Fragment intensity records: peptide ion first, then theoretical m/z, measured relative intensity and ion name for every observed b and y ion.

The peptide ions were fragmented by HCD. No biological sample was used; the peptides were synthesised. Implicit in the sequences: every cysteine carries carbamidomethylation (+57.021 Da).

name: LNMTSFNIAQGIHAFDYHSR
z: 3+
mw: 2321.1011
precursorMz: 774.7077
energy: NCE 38
peaks:
- [175.119, 479, "y1"]
- [200.109, 30, "y3^2"]
- [228.134, 1000, "b2"]
- [262.151, 127, "y2"]
- [359.175, 39, "b3"]
- [399.210, 139, "y3"]
- [448.206, 107, "y7^2"]
- [516.736, 127, "y8^2"]
- [562.273, 780, "y4"]
- [601.789, 44, "y10^2"]
- [665.818, 38, "y11^2"]
- [677.300, 145, "y5"]
- [701.337, 175, "y12^2"]
- [824.369, 294, "y6"]
- [888.434, 38, "y15^2"]
- [895.406, 468, "y7"]
- [1032.465, 522, "y8"]
- [1145.549, 52, "y9"]
- [1202.570, 297, "y10"]
- [1330.629, 156, "y11"]
- [1401.666, 240, "y12"]

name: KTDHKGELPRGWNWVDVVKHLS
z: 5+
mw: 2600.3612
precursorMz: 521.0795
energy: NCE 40
peaks:
- [106.050, 190, "y1"]
- [110.071, 1000, "Imm-H"]
- [219.134, 142, "y2"]
- [230.150, 28, "b2"]
- [292.182, 58, "y5^2"]
- [305.669, 55, "b5^2"]
- [341.716, 66, "y6^2"]
- [345.177, 243, "b3"]
- [356.193, 812, "y3"]
- [398.701, 36, "b7^2"]
- [469.249, 49, "b12^3"]
- [482.236, 406, "b4"]
- [484.288, 324, "y4"]
- [507.264, 196, "b13^3"]
- [569.290, 40, "b14^3"]
- [583.356, 237, "y5"]
- [598.825, 45, "y10^2"]
- [610.331, 158, "b5"]
- [667.352, 107, "b6"]
- [682.425, 53, "y6"]
- [703.370, 125, "b12^2"]
- [760.392, 745, "b13^2"]
- [796.395, 82, "b7"]
- [797.452, 287, "y7"]
- [853.432, 119, "b14^2"]
- [909.479, 48, "b8"]
- [960.479, 46, "b16^2"]

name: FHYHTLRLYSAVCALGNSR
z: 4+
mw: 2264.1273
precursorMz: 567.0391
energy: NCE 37
peaks:
- [175.119, 274, "y1"]
- [262.151, 54, "y2"]
- [285.135, 503, "b2"]
- [376.194, 61, "y3"]
- [433.215, 1000, "y4"]
- [448.198, 220, "b3"]
- [478.248, 46, "b7^2"]
- [534.791, 90, "b8^2"]
- [546.299, 569, "y5"]
- [616.322, 82, "b9^2"]
- [617.337, 412, "y6"]
- [659.838, 336, "b10^2"]
- [695.357, 382, "b11^2"]
- [744.891, 93, "b12^2"]
- [777.367, 200, "y7"]
- [1389.706, 48, "b11"]

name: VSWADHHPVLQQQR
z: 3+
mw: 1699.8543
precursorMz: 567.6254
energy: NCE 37
peaks:
- [175.119, 68, "y1"]
- [187.108, 68, "b2"]
- [303.178, 23, "y2"]
- [431.236, 47, "y3"]
- [434.754, 48, "y7^2"]
- [465.714, 9, "b8^2"]
- [503.283, 83, "y8^2"]
- [559.295, 115, "y4"]
- [571.812, 74, "y9^2"]
- [629.326, 21, "y10^2"]
- [664.845, 76, "y11^2"]
- [672.379, 222, "y5"]
- [696.310, 14, "b6"]
- [757.884, 48, "y12^2"]
- [771.447, 74, "y6"]
- [801.400, 86, "y13^2"]
- [833.369, 14, "b7"]
- [868.500, 1000, "y7"]
- [930.422, 6, "b8"]
- [1005.559, 162, "y8"]
- [1142.618, 16, "y9"]
- [1257.645, 7, "y10"]
- [1328.682, 5, "y11"]

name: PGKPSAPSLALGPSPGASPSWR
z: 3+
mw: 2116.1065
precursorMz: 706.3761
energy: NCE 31
peaks:
- [155.081, 104, "b2"]
- [175.119, 43, "y1"]
- [273.145, 15, "y4^2"]
- [283.176, 173, "b3"]
- [361.198, 10, "y2"]
- [361.695, 16, "b8^2"]
- [380.229, 15, "b4"]
- [418.237, 117, "b9^2"]
- [429.217, 1000, "y8^2"]
- [448.230, 16, "y3"]
- [453.756, 206, "b10^2"]
- [467.261, 12, "b5"]
- [472.733, 69, "y9^2"]
- [510.298, 55, "b11^2"]
- [521.259, 153, "y10^2"]
- [538.298, 141, "b6"]
- [538.809, 46, "b12^2"]
- [545.283, 182, "y4"]
- [549.770, 106, "y11^2"]
- [606.312, 70, "y12^2"]
- [630.851, 12, "b14^2"]
- [632.315, 151, "y5"]
- [635.351, 19, "b7"]
- [641.831, 14, "y13^2"]
- [703.352, 94, "y6"]
- [722.383, 50, "b8"]
- [760.374, 203, "y7"]
- [790.415, 17, "y16^2"]
- [835.467, 66, "b9"]
- [857.426, 691, "y8"]
- [906.504, 209, "b10"]
- [917.976, 15, "y19^2"]
- [944.458, 128, "y9"]
- [1019.588, 157, "b11"]
- [1041.511, 343, "y10"]
- [1076.610, 182, "b12"]
- [1098.533, 304, "y11"]
- [1211.617, 57, "y12"]
- [1260.695, 44, "b14"]
- [1282.654, 20, "y13"]

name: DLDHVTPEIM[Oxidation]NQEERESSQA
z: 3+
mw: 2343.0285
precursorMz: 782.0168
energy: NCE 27
peaks:
- [218.114, 203, "y2"]
- [305.146, 126, "y3"]
- [454.211, 124, "b8^2"]
- [481.204, 281, "b4"]
- [510.753, 152, "b9^2"]
- [580.273, 400, "b5"]
- [584.271, 349, "b10^2"]
- [641.293, 91, "b11^2"]
- [677.321, 100, "y6"]
- [681.320, 1000, "b6"]
- [705.322, 179, "b12^2"]
- [769.843, 102, "b13^2"]
- [806.364, 213, "y7"]
- [907.416, 744, "b8"]
- [912.415, 109, "b15^2"]
- [935.406, 262, "y8"]
- [976.936, 266, "b16^2"]
- [1063.465, 98, "y9"]
- [1063.968, 264, "b18^2"]
- [1167.535, 175, "b10"]
- [1177.508, 178, "y10"]

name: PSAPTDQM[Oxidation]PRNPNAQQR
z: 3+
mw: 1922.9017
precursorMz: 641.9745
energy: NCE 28
peaks:
- [185.092, 122, "b2"]
- [256.129, 200, "b3"]
- [540.786, 37, "y9^2"]
- [569.257, 46, "b6"]
- [678.333, 197, "y11^2"]
- [786.371, 88, "y13^2"]
- [834.897, 1000, "y14^2"]
- [870.416, 314, "y15^2"]
- [913.932, 517, "y16^2"]